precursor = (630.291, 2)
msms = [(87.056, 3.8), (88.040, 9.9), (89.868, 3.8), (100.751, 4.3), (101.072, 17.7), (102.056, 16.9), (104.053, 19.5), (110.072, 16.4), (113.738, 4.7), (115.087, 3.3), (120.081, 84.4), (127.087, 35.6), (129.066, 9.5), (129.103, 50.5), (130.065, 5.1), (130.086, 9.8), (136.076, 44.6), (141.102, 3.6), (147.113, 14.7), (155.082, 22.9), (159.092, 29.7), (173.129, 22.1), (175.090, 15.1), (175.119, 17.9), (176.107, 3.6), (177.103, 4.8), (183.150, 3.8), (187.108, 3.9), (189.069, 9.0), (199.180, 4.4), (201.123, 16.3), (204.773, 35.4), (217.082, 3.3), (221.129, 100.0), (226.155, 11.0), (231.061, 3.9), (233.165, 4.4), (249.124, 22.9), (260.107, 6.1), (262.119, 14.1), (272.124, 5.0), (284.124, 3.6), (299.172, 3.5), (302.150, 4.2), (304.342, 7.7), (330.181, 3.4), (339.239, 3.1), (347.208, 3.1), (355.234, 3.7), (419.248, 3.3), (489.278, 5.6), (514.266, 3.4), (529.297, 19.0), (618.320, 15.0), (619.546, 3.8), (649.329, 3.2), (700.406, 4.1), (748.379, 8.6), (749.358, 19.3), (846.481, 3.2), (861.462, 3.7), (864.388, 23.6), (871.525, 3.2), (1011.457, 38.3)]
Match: TFFDMESLNR
Certainty: almost certain
Other candidates: none close
Modifications: none; Chemical formula: C55H82N14O18S; Intensity explained: 42%; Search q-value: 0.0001; Measured neutral mass: 1258.567 Da
Peak identities: 175.119 [y1], 489.278 [y4], 618.320 [y5], 749.358 [y6], 864.388 [y7], 1011.457 [y8], 249.124 [b2], 221.129 [a2], 87.056 [imm N], 88.040 [imm D], 102.056 [imm E], 104.053 [imm M], 120.081 [imm F]

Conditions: The protease used was trypsin. Spectrometer: Q Exactive.